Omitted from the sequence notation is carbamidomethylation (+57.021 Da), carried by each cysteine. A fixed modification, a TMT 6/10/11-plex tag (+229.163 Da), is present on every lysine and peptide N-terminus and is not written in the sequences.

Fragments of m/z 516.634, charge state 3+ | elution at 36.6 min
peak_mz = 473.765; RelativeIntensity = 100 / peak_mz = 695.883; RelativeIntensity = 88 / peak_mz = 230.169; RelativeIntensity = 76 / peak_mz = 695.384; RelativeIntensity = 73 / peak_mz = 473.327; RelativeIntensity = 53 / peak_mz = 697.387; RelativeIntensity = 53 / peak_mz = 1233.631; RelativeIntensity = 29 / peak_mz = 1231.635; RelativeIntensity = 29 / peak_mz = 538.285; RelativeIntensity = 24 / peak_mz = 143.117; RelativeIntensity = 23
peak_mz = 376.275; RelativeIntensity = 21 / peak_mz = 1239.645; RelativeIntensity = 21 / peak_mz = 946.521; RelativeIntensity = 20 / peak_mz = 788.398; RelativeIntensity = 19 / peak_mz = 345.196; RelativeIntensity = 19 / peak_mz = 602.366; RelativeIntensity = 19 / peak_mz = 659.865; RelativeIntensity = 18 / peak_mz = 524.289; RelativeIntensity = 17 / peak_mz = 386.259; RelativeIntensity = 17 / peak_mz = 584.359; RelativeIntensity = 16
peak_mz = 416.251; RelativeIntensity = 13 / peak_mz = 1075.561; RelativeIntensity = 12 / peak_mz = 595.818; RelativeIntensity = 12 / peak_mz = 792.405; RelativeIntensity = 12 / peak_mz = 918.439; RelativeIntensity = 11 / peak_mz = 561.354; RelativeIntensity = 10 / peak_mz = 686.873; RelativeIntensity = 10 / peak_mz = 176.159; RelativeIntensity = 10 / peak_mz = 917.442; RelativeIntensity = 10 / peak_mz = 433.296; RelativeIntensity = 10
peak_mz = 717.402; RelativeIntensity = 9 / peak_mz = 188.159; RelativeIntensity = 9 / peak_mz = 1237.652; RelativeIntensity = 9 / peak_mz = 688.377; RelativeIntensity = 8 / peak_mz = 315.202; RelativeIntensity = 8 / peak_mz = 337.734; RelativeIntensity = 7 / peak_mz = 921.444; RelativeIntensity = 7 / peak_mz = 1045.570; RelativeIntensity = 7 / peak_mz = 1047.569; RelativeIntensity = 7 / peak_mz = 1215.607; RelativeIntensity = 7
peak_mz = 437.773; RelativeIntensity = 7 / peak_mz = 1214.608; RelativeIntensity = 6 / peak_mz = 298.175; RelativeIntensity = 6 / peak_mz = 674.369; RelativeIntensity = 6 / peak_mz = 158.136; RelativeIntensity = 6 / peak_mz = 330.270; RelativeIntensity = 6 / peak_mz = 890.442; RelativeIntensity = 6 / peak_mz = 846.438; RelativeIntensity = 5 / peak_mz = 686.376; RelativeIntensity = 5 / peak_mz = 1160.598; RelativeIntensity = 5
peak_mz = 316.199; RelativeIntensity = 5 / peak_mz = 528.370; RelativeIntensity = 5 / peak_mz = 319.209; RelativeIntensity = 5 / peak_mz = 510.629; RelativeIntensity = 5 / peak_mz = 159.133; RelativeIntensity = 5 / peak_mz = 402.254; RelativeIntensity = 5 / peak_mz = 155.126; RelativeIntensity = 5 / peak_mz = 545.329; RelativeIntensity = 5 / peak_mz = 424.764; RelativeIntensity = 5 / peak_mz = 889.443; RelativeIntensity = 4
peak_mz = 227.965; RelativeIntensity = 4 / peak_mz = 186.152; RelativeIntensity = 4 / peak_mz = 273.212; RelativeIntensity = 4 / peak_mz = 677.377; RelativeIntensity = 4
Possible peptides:
#1 DKEDEPK [near certain]
Mods: only the fixed ones | Organism: Drosophila melanogaster | Observed mass: 1546.880 Da | Residues the ladder does not order: none
Matched peaks:
- 473.765: b4++
- 230.169: intact tag
- 473.327: y2
- 538.285: b5++
- 376.275: y1
- 946.521: b4
- 345.196: b1
- 602.366: y3
- 584.359: y3-H2O
- 416.251: b3++
- 1075.561: b5
- 717.402: y4
- 1047.569: a5
- 846.438: y5
- 510.629: p-H2O+++

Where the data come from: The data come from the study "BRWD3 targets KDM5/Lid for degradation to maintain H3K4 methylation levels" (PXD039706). Species: Drosophila melanogaster. Conditions of this sample: material: embryos; time: 18-24 h after egg laying; extract: anti-HA immunoprecipitation; mixed conditions: BRWD3-HA IP and Oregon-R control IP, 3 replicates each. The enzyme used for digestion was trypsin. The instrument was Orbitrap Fusion, and the fragmentation method was HCD.